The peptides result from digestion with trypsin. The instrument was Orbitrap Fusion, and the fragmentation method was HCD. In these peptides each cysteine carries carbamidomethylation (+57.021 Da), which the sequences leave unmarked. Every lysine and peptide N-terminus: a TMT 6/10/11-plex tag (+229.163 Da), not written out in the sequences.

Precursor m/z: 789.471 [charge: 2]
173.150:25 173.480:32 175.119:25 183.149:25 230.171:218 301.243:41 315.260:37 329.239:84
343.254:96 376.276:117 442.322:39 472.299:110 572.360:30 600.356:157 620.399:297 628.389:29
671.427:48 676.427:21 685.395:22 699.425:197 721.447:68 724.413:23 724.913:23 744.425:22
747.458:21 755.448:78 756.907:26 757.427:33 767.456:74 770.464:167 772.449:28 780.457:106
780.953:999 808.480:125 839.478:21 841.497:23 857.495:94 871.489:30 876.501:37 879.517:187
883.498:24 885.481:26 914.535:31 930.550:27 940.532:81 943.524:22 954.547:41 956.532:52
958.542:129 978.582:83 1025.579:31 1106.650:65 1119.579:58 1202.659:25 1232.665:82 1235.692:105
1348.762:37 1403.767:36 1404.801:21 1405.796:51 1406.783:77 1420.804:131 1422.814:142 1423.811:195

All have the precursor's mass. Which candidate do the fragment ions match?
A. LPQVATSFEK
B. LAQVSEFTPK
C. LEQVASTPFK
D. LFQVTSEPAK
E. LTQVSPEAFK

C; LEQVASTPFK.

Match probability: 99%
Annotation: cleaved tag 230.171; a1 315.260; b1 343.254; y1 376.276; b2 472.299; a3 572.360; b3 600.356; y3 620.399; a4 671.427; b4 699.425; y4 721.447; b5 770.464; parent-NH3^2 780.953; y5 808.480; b6-H2O 839.478; b6 857.495; y6 879.517; a7 930.550; b7-H2O 940.532; b7 958.542; y7 978.582; y8 1106.650; b9 1202.659; y9 1235.692